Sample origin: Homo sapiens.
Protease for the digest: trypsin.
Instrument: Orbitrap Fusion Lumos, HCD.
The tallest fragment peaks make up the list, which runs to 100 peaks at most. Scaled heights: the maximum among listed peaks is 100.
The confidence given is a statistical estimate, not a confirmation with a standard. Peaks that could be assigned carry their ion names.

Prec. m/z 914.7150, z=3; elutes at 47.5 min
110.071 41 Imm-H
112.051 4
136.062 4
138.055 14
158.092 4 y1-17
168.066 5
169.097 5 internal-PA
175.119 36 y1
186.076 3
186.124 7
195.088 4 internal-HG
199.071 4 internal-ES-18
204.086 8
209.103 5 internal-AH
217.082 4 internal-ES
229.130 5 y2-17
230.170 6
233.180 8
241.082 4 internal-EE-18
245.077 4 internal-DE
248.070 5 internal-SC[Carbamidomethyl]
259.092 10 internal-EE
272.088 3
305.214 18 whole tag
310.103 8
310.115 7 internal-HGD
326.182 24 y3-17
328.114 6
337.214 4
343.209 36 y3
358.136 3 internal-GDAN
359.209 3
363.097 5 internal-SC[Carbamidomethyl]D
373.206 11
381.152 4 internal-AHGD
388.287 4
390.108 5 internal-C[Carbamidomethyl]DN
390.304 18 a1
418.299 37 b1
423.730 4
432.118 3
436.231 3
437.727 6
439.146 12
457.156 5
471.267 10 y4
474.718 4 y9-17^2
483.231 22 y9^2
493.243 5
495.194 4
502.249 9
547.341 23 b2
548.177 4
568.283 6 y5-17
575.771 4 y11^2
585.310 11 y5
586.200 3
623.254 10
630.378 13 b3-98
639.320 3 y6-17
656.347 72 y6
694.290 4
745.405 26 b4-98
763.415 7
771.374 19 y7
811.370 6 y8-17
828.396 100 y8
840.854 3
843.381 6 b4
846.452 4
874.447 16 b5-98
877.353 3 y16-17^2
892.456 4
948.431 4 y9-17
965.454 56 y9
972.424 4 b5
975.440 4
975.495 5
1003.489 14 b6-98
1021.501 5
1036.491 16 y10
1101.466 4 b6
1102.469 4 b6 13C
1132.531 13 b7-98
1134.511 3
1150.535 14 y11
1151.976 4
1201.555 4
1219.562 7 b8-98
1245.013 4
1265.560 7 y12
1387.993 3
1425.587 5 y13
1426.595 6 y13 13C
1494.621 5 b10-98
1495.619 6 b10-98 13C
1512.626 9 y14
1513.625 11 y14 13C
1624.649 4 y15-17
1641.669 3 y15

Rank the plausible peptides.
[TMTpro]-IET[Phospho]DEEESC[Carbamidomethyl]DNAHGDANQPAR
Probability: 99%
Other contenders: nothing close